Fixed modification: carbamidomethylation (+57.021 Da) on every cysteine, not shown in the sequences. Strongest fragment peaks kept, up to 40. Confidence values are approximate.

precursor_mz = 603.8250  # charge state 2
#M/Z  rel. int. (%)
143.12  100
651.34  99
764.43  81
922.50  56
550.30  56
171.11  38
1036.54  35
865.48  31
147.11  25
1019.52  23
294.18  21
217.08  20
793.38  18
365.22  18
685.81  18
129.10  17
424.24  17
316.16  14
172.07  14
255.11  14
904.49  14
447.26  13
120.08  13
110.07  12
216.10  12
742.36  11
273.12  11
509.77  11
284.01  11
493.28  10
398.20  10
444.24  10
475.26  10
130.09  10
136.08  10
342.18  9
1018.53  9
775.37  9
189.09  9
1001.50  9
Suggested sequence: GLNGTLTGQAFK
Reliability: almost certain
Lower-ranked matches: nothing close
Error: -4.1 ppm; Intensity explained: 79%; Bonds covered: 10 of 11; Protein: Mediator of RNA polymerase II transcription subunit 13 (MED13, Q9UHV7); Measured neutral mass: 1205.635 Da
Labelled peaks: y1 +K = 147.11, y2 +F = 294.18, y3 +A = 365.22, y4 +Q = 493.28, y5 +G = 550.30, y6 +T = 651.34, y7 +L = 764.43, y8 +T = 865.48, y9 +G = 922.50, y10 +N = 1036.54, b2 +GL = 171.11, b4 +NG = 342.18, y1-H2O = 129.10, y1-NH3 = 130.09, y8-H2O^2 = 424.24, y9-H2O = 904.49, y10-H2O = 1018.53, y10-NH3 = 1019.52, y10-H2O^2 = 509.77, a2 = 143.12, int NG = 172.07, int NGT-H2O = 255.11, int NGT = 273.12, immonium F = 120.08

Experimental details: The sample was prepared from Homo sapiens. Peptides were fragmented with HCD.